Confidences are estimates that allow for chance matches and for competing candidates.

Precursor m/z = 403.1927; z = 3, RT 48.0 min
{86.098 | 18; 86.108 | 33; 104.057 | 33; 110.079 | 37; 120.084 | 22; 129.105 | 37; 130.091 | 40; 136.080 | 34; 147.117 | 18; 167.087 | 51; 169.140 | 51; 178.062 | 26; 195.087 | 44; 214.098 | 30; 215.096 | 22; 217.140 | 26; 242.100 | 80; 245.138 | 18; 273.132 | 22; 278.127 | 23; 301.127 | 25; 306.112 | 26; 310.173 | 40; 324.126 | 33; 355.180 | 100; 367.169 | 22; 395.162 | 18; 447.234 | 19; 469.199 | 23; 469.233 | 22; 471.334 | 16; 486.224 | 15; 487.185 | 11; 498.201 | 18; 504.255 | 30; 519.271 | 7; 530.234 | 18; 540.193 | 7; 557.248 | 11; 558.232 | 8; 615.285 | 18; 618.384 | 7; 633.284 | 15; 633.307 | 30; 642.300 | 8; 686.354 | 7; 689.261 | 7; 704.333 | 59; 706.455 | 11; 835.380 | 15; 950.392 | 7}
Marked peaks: 86.098 is imm. L/I; 242.100 is b2-18; 310.173 is y2; 355.180 is b3-18; 447.234 is y3; 486.224 is b4-18; 504.255 is y4; 557.248 is b5-18; 558.232 is b5-17; 615.285 is y5-18; 633.307 is y5; 704.333 is y6; 835.380 is y7
Best candidate: QMLMAEGHYK (confidence 99%)
Modifications: none
Elemental formula: C52H82N14O15S2
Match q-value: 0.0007
Precursor neutral mass: 1206.556 Da

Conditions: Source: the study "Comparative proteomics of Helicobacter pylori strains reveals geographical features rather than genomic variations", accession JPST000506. Sample details: organism: Helicobacter pylori. The peptides come from proteins digested with trypsin.